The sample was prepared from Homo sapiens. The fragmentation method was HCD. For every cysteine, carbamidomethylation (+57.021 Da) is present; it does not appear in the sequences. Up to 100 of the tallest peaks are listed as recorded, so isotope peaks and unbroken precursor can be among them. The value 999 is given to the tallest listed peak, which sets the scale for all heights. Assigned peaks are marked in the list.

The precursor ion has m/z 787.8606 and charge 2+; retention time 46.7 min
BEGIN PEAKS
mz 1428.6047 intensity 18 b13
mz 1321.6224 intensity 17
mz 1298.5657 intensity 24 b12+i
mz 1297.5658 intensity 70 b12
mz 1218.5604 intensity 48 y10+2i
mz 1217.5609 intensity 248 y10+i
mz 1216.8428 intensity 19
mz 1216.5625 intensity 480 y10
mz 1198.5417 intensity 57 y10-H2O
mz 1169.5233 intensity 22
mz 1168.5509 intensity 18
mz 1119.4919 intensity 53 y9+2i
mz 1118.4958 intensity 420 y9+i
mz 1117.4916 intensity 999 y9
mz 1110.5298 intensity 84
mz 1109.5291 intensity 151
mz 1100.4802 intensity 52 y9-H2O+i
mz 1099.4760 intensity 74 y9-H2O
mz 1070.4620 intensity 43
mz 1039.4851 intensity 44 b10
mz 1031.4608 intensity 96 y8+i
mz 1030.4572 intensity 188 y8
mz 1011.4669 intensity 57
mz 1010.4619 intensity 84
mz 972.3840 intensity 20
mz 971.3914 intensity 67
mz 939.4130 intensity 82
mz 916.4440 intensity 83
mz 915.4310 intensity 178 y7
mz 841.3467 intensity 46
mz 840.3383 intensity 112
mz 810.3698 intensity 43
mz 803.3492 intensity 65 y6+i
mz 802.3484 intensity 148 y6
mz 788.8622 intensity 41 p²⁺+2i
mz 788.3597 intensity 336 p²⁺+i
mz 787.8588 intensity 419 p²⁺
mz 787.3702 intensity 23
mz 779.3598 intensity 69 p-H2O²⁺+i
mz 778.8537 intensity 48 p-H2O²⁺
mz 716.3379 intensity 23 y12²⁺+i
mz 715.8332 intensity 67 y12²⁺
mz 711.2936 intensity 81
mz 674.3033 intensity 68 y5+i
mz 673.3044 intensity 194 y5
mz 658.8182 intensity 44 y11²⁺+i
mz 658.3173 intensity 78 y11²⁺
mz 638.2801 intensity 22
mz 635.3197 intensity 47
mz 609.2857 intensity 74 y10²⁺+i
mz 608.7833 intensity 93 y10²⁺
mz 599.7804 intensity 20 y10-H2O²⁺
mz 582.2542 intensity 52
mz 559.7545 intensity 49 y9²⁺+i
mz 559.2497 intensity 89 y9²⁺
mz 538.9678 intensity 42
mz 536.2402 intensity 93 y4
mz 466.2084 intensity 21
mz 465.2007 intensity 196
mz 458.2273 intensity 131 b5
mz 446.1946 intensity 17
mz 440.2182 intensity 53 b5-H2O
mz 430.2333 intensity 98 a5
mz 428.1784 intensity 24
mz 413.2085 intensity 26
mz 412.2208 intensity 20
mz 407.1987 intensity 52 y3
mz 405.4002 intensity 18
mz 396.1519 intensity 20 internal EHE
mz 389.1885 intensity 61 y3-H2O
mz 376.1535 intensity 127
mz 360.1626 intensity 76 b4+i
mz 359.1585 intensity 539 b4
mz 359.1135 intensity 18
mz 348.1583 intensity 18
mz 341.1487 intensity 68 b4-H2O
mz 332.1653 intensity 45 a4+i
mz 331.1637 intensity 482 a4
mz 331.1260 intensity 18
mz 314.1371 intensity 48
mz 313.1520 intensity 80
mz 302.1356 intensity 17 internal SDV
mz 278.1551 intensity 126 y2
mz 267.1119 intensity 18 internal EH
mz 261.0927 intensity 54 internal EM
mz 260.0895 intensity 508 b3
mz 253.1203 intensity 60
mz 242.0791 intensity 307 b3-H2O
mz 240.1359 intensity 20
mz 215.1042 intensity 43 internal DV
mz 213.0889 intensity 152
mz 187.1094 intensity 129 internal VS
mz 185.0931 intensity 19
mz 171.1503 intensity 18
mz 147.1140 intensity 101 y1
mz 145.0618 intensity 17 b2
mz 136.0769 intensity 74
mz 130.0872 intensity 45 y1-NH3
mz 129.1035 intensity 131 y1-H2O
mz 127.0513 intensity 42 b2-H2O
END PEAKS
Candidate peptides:
  GSDVVSDLEHEEMK (confidence 0.99)
Calculated mass: 1573.6930 Da
Matched intensity: 79%
Cleavages seen: 12 of 13
Source protein: Cilia- and flagella-associated protein 36 (CFAP36, Q96G28)
Residues: 142-155
Organism: Homo sapiens
Residues the ladder does not order: G1-S2